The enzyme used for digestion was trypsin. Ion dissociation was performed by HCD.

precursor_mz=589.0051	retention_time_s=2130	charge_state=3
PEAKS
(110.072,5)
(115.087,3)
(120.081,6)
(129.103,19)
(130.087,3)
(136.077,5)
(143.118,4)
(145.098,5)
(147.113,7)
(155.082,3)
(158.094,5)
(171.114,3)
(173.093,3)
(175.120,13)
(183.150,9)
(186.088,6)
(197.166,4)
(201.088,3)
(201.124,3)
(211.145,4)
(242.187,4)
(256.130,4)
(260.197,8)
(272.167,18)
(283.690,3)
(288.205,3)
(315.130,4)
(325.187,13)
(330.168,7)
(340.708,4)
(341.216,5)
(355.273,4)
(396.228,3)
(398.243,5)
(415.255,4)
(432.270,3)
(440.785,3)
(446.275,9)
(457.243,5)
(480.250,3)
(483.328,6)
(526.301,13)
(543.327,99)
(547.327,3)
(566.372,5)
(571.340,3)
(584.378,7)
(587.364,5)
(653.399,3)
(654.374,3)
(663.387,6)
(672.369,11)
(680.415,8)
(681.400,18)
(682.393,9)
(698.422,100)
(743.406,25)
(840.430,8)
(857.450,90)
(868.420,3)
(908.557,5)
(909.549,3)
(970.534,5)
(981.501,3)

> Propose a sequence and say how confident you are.
KLIGATNPLNAEPGTIR (0.99)

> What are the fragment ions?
{"b7": 698.422, "y5": 543.327, "y8": 857.450, "y7": 743.406, "b7-NH3": 681.400, "y5++": 272.167, "int(NPL)": 325.187, "y1": 175.120, "y5-NH3": 526.301, "y6": 672.369, "int(PL-CO)": 183.150, "y4": 446.275, "y8-NH3": 840.430, "b7-H2O": 680.415, "b6": 584.378, "int(NA)": 186.088, "b5": 483.328, "b6-H2O": 566.372, "b8++": 398.243, "y1-NH3": 158.094, "b9": 908.557, "y9": 970.534, "int(AT-CO)": 145.098, "b3": 355.273, "b7-H2O++": 340.708, "int(PL)": 211.145, "int(PGT)": 256.130, "b2": 242.187, "int(IG-CO)": 143.118, "int(NAE)": 315.130, "int(AT)": 173.093, "b11++": 547.327, "int(IG)": 171.114, "int(AE)": 201.088, "b6-H2O++": 283.690, "int(PLNA)": 396.228, "y2": 288.205, "int(PG)": 155.082}

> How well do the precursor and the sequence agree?
The calculated m/z is 589.0037, so the error is +2.3 ppm.